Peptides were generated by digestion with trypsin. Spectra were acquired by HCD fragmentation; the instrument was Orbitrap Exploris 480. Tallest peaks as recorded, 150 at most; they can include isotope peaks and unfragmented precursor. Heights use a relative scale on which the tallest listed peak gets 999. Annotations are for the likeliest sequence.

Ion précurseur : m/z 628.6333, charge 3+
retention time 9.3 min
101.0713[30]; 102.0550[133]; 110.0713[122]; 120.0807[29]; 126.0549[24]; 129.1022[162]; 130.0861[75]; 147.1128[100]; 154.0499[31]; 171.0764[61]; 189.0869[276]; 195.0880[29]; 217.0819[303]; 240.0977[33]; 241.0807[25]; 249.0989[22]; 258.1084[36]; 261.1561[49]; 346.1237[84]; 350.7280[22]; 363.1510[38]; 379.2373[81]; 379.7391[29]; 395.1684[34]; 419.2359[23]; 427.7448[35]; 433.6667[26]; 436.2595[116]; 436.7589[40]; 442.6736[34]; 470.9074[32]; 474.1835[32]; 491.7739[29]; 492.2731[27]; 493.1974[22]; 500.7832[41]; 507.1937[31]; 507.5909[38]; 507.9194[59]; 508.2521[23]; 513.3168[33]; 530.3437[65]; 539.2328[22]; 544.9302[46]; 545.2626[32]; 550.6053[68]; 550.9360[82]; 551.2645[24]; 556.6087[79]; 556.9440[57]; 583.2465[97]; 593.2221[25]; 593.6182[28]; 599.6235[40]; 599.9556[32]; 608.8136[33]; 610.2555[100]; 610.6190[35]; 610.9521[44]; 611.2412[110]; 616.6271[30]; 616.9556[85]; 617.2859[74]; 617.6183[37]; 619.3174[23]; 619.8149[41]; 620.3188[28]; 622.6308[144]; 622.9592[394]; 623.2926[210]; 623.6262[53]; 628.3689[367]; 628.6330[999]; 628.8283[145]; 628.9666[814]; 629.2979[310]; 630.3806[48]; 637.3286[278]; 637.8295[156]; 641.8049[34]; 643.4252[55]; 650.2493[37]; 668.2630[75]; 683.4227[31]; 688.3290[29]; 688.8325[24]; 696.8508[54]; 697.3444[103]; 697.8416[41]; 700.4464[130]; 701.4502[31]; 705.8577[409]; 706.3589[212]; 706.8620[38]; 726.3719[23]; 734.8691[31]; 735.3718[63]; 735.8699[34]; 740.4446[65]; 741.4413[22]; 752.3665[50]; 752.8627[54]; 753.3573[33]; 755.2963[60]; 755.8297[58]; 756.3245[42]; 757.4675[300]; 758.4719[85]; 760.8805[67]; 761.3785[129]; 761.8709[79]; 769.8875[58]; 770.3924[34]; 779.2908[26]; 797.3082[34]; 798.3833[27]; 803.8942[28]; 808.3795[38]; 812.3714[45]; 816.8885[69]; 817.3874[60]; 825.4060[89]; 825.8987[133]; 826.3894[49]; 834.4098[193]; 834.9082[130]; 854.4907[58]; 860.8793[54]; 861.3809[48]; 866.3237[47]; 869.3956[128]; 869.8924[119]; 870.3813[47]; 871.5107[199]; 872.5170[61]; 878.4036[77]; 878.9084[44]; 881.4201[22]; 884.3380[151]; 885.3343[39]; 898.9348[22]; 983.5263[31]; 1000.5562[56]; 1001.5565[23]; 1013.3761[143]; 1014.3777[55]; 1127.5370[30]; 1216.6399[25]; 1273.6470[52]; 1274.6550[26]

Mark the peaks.
y1 = 147.1128, y2 = 261.1561, y4 = 530.3437, y5 = 643.4252, y6 = 700.4464, y6^2 = 350.7280, y7 = 757.4675, y7^2 = 379.2373, y8 = 871.5107, y8^2 = 436.2595, y9 = 1000.5562, y9^2 = 500.7832, y11^2 = 608.8136, y12 = 1273.6470, y12^2 = 637.3286, y13^2 = 705.8577, y14^2 = 769.8875, y15^2 = 834.4098, y15^3 = 556.6087, y16^2 = 898.9348, y16^3 = 599.6235, b2 = 217.0819, b3 = 346.1237, b4 = 474.1835, b5 = 611.2412, b6 = 668.2630, b7 = 755.2963, b8 = 884.3380, b8^2 = 442.6736, b9 = 1013.3761, b9^2 = 507.1937, b14^2 = 755.8297, b15^2 = 812.3714, b16^2 = 869.3956, y1-18 = 129.1022, y1-17 = 130.0861, y4-17 = 513.3168, y6-17 = 683.4227, y7-17 = 740.4446, y8-17 = 854.4907, y8-17^2 = 427.7448, y9-17 = 983.5263, y9-18^2 = 491.7739, y13-18^2 = 696.8508, y13-17^2 = 697.3444, y14-18^2 = 760.8805, y14-17^2 = 761.3785, y15-18^2 = 825.4060, y15-17^2 = 825.8987, b6-18 = 650.2493, b8-18 = 866.3237, b8-18^2 = 433.6667, b16-17^2 = 860.8793, a2 = 189.0869, a5 = 583.2465, prec-18^3 = 622.6308, prec-17^3 = 622.9592, prec^3 = 628.6330, int HG = 195.0880, int EQ-18 = 240.0977, int EQ = 258.1084, int EQH = 395.1684, imm(Q) = 101.0713, imm(E) = 102.0550, imm(H) = 110.0713, y7^2+i = 379.7391, y8^2+i = 436.7589, y9-18^2+i = 492.2731, y15^3+i = 556.9440, y16^3+i = 599.9556, prec-17^3+i = 623.2926, prec-17^3+2i = 623.6262, prec^3+i = 628.9666, prec^3+2i = 629.2979, y12^2+i = 637.8295, y13-17^2+i = 697.8416, y6+i = 701.4502, y13^2+i = 706.3589, y13^2+2i = 706.8620, y7-17+i = 741.4413, b14^2+i = 756.3245, y7+i = 758.4719, y14^2+i = 770.3924, y15^2+i = 834.9082, b16-17^2+i = 861.3809, b16^2+i = 869.8924, y8+i = 872.5170, b8+i = 885.3343, y9+i = 1001.5565, b9+i = 1014.3777, y12+i = 1274.6550

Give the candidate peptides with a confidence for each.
{"SEEQHGSEENGGIRINK": "very strong, 99%"}